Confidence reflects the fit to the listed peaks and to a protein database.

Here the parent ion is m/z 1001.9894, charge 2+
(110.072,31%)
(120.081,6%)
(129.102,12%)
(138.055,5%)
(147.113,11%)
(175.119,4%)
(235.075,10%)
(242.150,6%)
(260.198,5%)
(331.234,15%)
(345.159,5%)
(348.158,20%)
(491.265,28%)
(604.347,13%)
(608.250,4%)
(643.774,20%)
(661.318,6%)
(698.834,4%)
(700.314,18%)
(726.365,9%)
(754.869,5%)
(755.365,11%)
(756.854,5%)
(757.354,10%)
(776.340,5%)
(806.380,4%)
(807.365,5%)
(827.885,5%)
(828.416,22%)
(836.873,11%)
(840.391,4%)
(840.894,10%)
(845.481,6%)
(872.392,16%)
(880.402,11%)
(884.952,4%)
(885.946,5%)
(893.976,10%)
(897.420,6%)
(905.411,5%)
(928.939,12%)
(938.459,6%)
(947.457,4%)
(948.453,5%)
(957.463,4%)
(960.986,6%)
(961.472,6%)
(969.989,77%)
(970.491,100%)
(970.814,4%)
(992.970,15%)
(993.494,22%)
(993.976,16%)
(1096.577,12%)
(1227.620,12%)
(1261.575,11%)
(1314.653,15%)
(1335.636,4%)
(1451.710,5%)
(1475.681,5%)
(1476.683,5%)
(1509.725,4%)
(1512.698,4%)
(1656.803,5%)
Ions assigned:
147.11  y1
260.20  y2
331.23  y3
491.27  y4
604.35  y5
845.48  y8
1096.58  y11
1227.62  y12
1314.65  y13
1451.71  y14
726.37  y14^2
754.87  y15^2
828.42  y16^2
884.95  y17^2
235.08  b2
348.16  b3
776.34  b7
608.25  b12^2
643.77  b13^2
700.31  b14^2
1512.70  b15
756.85  b15^2
836.87  b16^2
872.39  b17^2
928.94  b18^2
129.10  y1-H2O
969.99  precursor-CH4SO^2
992.97  precursor-H2O^2
242.15  GAL internal
345.16  IC[Carbamidomethyl]A internal
110.07  Imm-H
120.08  Imm-F
970.49  precursor-CH4SO^2+i
Assignment: M[Oxidation]SIFGHSMGGHGALIC[Carbamidomethyl]ALK
Estimated confidence: near certain, 99%
Next best: -
Modifications: oxidation on M1 and carbamidomethylation on C16 | Theoretical neutral mass: 2001.9587 Da | Mass error: +2.8 ppm | Explained intensity: 72% | Cleavages seen: 15 of 18 | From protein: S-formylglutathione hydrolase (ESD, P10768) | Species: Homo sapiens

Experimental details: Biological source: Homo sapiens. Sample details: material: cells; extract: HLA class I bound peptides (immunoprecipitation); fraction: SCX fraction 3. MS2 fragmentation method: HCD.